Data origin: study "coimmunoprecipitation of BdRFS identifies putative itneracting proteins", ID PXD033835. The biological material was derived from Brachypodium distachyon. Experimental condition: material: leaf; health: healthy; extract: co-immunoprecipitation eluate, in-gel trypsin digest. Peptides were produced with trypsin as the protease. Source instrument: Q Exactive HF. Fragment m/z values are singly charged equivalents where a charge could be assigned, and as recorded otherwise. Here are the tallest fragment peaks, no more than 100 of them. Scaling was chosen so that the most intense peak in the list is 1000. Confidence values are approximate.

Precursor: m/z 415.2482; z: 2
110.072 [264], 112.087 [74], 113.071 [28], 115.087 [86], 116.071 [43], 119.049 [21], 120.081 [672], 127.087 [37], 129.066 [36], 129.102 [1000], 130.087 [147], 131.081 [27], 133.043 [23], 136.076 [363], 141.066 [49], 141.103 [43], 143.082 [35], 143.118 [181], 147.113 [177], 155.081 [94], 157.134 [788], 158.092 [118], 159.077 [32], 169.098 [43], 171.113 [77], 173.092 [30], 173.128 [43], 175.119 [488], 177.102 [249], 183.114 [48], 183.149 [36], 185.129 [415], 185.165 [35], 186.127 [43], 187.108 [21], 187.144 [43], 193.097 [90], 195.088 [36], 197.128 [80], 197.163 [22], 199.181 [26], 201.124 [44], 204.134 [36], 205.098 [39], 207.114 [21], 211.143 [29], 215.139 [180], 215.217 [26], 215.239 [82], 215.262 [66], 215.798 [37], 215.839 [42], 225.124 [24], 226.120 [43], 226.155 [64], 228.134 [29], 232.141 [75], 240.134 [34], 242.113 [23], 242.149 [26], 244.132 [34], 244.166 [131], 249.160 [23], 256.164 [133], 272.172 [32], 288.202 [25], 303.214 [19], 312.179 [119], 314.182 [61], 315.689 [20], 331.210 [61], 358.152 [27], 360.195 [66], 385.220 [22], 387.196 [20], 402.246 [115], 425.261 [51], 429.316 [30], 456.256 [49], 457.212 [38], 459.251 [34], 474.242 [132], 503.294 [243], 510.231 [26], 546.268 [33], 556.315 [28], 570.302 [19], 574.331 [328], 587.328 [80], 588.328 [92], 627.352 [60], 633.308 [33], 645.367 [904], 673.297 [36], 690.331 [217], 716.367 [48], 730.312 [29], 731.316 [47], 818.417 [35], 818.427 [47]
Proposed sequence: ALAATAGVR (confidence 99%)
Elemental formula: C35H64N12O11
Calculated monoisotopic mass: 828.4818 Da
Error: +0.1 ppm
Intensity explained: 37%
Protein: Sucrose-phosphate synthase (LOC100828234, I1IMD8)
Position in protein: 237-245
Order not shown by the fragments: A1-L2, G7-V8
Annotation:
645.367: y7
157.134: a2
175.119: y1
185.129: b2
574.331: y6
503.294: y5
256.164: b3
158.092: y1-NH3
402.246: y4
112.087: imm. R-NH3
314.182: y3-NH3
331.210: y3
627.352: y7-H2O
226.120: int(AAT-H2O)
244.132: int(AAT)
228.134: int(AGV)
385.220: y4-NH3